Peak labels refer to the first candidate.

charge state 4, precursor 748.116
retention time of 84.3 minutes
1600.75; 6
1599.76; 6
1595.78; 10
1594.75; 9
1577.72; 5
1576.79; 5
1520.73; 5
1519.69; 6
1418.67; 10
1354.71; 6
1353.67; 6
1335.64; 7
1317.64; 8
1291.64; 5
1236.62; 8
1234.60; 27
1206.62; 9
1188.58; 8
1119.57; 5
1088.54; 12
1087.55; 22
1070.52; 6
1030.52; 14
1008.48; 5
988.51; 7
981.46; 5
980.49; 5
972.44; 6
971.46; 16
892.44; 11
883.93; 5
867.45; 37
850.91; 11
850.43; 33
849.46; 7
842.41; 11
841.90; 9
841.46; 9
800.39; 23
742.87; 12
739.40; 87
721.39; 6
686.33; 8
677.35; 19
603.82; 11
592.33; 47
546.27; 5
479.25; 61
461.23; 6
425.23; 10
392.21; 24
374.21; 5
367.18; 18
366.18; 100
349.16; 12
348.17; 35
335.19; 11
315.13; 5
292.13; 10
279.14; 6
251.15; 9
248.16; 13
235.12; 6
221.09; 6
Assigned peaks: 248.16 y2 +TK, 335.19 y3 +S, 392.21 y4 +G, 479.25 y5 +S, 592.33 y6 +L, 739.40 y7 +F, 867.45 y8 +Q, 1030.52 y9 +Y, 1087.55 y10 +G, 1188.58 y11 +T, 366.18 b3 +DIH, 1008.48 b8, 1206.62 b10 +VV, 603.82 b10(2+), 1353.67 b11 +F, 677.35 b11(2+), 742.87 b12(2+) +M, 1599.76 b13 +D, 800.39 b13(2+), 850.91 b14(2+) +T, 374.21 y4-H2O, 461.23 y5-H2O, 721.39 y7-H2O, 849.46 y8-H2O, 850.43 y8-NH3, 425.23 y8-H2O(2+), 1070.52 y10-NH3, 348.17 b3-H2O, 841.90 b14-H2O(2+), 892.44 b15-H2O(2+), 971.46 b17-H2O(2+), 980.49 a8, 221.09 int(GY), 235.12 int(HP), 251.15 int(IH), 292.13 int(YQ)
Peptide candidates:
1. DIHPEYRPVVFMDTTTGYQFLSGSTK (very strong)
PTMs: none
Elemental formula: C135H201N33O42S
Bonds covered: 17 of 25
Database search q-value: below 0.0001
Source protein: Large ribosomal subunit protein bL31B (rpmE2, P66200)
Location: 4-29
Stretches of unproven order: D1-H3, P4-P8, T25-K26

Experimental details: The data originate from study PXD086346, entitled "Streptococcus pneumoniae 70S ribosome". Species of origin: Streptococcus pneumoniae TIGR4. The proteins had been digested by trypsin. The instrument used was Q Exactive HF.